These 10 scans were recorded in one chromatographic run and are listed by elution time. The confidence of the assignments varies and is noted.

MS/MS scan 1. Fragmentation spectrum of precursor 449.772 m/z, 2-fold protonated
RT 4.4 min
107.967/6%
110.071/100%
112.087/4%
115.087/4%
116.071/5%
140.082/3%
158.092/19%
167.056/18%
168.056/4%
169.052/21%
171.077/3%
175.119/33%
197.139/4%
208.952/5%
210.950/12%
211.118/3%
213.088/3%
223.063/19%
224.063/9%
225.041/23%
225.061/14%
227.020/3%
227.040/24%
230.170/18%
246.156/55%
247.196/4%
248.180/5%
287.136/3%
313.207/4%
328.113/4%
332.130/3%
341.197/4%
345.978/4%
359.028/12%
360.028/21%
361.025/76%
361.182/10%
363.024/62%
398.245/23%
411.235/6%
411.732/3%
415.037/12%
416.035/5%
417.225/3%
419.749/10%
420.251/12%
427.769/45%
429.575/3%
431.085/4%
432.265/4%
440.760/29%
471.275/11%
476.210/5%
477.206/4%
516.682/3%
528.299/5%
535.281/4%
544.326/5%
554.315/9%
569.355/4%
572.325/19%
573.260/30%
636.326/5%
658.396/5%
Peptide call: unassigned

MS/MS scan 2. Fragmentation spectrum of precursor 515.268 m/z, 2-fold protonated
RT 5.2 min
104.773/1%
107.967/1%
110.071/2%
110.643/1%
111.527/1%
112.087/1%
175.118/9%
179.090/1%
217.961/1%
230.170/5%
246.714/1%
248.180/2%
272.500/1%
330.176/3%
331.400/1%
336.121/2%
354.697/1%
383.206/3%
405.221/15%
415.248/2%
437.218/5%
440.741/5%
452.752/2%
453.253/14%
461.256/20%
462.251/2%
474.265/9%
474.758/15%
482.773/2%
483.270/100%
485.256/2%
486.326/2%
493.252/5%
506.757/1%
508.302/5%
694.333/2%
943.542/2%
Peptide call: not identified

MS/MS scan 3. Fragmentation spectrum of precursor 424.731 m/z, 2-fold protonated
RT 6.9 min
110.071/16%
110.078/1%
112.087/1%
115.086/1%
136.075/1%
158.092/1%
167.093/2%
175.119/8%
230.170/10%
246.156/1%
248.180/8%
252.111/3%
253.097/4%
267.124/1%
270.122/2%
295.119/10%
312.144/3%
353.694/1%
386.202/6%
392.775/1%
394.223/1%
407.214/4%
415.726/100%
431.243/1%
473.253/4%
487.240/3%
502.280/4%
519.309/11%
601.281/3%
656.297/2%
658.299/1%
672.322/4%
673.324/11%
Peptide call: unknown

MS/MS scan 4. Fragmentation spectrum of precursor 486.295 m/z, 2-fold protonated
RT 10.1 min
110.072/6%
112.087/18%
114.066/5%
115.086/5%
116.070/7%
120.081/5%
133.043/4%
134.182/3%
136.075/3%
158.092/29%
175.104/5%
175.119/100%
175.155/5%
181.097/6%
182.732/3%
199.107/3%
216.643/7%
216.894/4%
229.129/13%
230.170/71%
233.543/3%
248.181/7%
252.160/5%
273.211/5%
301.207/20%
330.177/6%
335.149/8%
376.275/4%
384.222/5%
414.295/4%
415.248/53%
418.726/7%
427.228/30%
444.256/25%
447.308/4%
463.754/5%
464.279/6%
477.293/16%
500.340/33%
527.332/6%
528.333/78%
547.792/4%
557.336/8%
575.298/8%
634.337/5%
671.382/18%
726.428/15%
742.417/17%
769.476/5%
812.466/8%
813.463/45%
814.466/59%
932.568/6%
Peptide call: (tmt)-ANIPTAR
Confidence: moderate, 75%
Marked peaks:
175.119: y_1
528.333: b_3
230.170: intact tag
415.248: b_2
500.340: a_3
427.228: y_4-NH3
158.092: y_1-NH3
444.256: y_4
301.207: b_1
112.087: immonium R-NH3
671.382: y_6
477.293: parent-H2O^2
726.428: b_5
229.129: y_2-NH3
557.336: y_5
181.097: int(PT-H2O)
330.177: y_3-NH3
273.211: a_1
199.107: int(PT)

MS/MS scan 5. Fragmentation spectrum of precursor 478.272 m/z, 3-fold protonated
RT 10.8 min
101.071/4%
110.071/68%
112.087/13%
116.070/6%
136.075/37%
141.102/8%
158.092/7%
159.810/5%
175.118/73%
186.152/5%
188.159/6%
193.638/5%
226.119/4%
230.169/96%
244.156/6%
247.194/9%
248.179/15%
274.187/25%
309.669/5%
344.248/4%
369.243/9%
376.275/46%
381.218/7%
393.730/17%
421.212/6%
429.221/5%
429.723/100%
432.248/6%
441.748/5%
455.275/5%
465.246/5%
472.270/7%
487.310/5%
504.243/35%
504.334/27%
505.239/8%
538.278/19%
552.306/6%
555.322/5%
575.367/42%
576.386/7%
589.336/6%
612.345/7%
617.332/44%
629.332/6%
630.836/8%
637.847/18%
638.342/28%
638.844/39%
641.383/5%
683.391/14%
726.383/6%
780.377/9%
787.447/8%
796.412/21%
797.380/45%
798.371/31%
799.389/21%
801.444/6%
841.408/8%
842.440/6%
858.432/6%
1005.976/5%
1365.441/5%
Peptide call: (tmt)-RWGNDAQK(tmt)
Confidence: moderate, 70%
Marked peaks:
429.723: b_5^2
230.169: intact tag
376.275: y_1
575.367: y_3
504.334: y_2
112.087: immonium R-NH3
841.408: b_5-NH3
612.345: b_3-NH3
472.270: parent-H2O^3
726.383: b_4-NH3
244.156: y_2-NH3^2
421.212: b_5-NH3^2
858.432: b_5
487.310: y_2-NH3
193.638: b_1^2
465.246: b_6^2
555.322: b_2-NH3
101.071: immonium Q

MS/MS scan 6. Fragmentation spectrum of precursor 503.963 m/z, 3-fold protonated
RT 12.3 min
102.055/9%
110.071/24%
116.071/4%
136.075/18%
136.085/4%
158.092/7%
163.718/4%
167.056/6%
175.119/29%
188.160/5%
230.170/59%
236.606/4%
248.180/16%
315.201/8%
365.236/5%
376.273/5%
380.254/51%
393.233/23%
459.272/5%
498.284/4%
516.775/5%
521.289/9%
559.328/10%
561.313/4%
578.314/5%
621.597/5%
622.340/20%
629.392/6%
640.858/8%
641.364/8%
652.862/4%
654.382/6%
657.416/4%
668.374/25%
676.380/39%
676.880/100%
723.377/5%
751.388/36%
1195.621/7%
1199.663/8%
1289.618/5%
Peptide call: (tmt)-YAGTELNK(tmt)R
Confidence: moderate, 65%
Marked peaks:
230.170: intact tag
380.254: y_4^2
751.388: b_5
175.119: y_1
668.374: b_8^2
393.233: b_1
622.340: b_4
136.075: immonium Y
559.328: y_8^2
102.055: immonium E
521.289: b_3
315.201: y_3-NH3^2
158.092: y_1-NH3
629.392: y_3-NH3
365.236: a_1
498.284: parent-NH3^3

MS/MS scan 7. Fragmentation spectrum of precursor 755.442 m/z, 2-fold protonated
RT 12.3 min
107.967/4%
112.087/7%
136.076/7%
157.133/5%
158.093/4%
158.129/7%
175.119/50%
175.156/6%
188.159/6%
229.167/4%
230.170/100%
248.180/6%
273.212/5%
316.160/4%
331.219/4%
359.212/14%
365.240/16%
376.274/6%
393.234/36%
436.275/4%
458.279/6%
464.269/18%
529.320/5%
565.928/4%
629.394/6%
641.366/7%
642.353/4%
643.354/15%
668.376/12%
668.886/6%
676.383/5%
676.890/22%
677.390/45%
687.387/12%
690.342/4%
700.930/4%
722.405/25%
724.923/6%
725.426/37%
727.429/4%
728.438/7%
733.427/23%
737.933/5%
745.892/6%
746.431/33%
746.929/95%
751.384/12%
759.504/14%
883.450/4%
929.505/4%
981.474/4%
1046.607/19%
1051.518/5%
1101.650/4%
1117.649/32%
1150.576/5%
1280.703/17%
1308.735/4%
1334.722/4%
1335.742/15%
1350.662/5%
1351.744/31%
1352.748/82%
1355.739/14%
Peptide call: (tmt)-YAGTELNK(tmt)R
Confidence: very weak, 35%
Marked peaks:
230.170: intact tag
746.929: parent-NH3^2
175.119: y_1
393.234: b_1
746.431: parent-H2O^2
1117.649: y_8
1046.607: y_7
464.269: b_2
365.240: a_1
1335.742: b_8
759.504: y_4
751.384: b_5
668.376: b_8^2
112.087: immonium R-NH3
136.076: immonium Y
629.394: y_3-NH3
436.275: a_2
158.093: y_1-NH3
Likely interfering peptide: (tmt)-EVAASPATGYASR (2+), giving b_2 458.279, b_3 529.320, b_5 687.387, y_11 1051.518, y_12 1150.576

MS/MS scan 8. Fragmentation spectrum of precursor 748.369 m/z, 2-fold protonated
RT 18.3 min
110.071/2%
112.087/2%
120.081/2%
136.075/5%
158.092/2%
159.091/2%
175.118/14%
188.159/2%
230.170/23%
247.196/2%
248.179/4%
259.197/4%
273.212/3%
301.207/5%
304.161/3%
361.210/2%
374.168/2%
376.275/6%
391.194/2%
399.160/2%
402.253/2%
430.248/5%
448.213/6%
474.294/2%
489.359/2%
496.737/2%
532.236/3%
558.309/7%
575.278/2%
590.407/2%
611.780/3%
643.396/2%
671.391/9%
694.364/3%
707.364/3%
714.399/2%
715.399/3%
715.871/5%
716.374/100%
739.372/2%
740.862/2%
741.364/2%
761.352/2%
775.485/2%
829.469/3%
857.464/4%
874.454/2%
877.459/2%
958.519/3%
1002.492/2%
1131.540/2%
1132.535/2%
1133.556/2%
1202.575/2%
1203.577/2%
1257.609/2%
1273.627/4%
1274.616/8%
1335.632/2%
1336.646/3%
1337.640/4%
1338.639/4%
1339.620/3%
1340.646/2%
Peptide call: (tmt)-AEQLWTM(ox)SER
Confidence: strong, 90%
Theoretical neutral mass: 1494.7340 Da
Matched intensity: 65%
Order not shown by the fragments: none
Marked peaks:
716.374: parent-CH4SO^2
230.170: intact tag
175.118: y_1
671.391: b_4
558.309: b_3
301.207: b_1
430.248: b_2
857.464: b_5
304.161: y_2
273.212: a_1
829.469: a_5
958.519: b_6
739.372: parent-H2O^2
643.396: a_4
159.091: immonium W
112.087: immonium R-NH3
1002.492: y_8-CH4SO
158.092: y_1-NH3
1132.535: y_9-CH4SO+i
575.278: y_5-CH4SO
374.168: y_3-NH3
761.352: y_6-CH4SO
391.194: y_3
1131.540: y_9-CH4SO
402.253: a_2

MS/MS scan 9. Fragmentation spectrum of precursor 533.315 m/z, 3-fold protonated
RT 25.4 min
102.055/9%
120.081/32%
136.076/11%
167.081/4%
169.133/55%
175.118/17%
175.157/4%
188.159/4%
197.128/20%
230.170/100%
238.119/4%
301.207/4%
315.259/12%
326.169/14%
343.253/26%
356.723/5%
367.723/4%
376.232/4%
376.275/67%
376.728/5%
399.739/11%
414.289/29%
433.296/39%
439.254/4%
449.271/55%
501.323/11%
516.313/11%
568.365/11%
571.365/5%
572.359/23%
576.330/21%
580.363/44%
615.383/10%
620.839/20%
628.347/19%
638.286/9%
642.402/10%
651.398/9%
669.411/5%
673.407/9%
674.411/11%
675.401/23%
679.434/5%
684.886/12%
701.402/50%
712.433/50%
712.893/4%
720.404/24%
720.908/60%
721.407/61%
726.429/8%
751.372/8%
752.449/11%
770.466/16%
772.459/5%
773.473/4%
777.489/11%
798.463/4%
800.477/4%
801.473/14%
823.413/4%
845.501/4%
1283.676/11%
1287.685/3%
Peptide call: none found

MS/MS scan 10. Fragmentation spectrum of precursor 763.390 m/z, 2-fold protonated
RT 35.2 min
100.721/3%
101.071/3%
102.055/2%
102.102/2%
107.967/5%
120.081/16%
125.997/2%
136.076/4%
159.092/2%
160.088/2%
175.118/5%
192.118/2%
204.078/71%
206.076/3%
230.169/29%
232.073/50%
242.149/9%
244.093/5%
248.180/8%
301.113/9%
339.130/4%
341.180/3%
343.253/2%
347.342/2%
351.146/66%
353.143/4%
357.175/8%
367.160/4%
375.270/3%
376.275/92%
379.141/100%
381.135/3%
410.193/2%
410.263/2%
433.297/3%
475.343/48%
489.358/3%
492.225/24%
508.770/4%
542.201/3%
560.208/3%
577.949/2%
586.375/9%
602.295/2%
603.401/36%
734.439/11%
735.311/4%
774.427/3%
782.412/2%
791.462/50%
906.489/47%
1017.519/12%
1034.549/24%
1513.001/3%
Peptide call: not identified

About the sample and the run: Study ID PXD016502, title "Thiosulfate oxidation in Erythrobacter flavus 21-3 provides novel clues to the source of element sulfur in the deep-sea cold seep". In terms of species, the sample is from Qipengyuania flava. Cells lysed in 8 M urea with sonication, reduced, alkylated and digested with trypsin; TMT labelled; high-pH reversed-phase fractionation into 18 fractions; nanoLC-MS/MS on a Q Exactive Plus with an EASY-nLC 1000. Digested with trypsin. These are HCD spectra acquired on Q Exactive Plus.